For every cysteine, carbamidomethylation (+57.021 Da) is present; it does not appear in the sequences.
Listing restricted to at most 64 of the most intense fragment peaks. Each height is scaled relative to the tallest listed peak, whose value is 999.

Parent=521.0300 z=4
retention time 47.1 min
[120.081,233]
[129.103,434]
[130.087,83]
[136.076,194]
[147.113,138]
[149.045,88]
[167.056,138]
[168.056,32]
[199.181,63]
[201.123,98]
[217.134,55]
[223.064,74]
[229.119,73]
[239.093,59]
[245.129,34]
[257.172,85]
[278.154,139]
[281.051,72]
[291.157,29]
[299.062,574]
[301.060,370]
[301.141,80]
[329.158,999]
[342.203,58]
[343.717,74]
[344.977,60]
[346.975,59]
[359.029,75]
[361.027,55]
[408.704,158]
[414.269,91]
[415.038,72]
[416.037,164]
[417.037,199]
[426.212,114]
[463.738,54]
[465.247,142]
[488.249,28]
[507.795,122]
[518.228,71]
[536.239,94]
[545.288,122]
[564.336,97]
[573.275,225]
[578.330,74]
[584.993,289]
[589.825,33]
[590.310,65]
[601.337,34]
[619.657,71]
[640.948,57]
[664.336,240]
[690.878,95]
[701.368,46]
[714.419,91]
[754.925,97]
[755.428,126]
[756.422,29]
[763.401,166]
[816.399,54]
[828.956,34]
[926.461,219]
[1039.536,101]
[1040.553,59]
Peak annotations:
y1 147.11
y2 278.15
y4 536.24
y5 664.34
y6 763.40
y7 926.46
y7^2 463.74
y11^2 690.88
y12^2 754.93
y14^3 584.99
b3 329.16
b4 426.21
b5 573.28
b6 701.37
b7 816.40
b7^2 408.70
b8^2 465.25
b10^2 578.33
y1-H2O 129.10
y1-NH3 130.09
y4-H2O 518.23
b14-H2O^2 828.96
a5 545.29
internal-DI-CO 201.12
internal-PF-CO 217.13
internal-DI 229.12
internal-PF 245.13
internal-DII 342.20
internal-DPFK 488.25
internal-PFKDI 601.34
internal-PFKDII 714.42
Imm-F 120.08
Imm-Y 136.08
y12^2 isotope 755.43
Best match: RGDPFKDIILYVKEEMK
Confidence in the match: very likely
Modifications: none
Chemical formula: C95H153N23O27S
Theoretical neutral mass: 2080.1027 Da
Bond coverage: 12 of 16
Protein: eIF5-mimic protein 2 (BZW1, Q7L1Q6)
Protein's organism: Homo sapiens

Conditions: The material is from Homo sapiens. The method of fragmentation was HCD.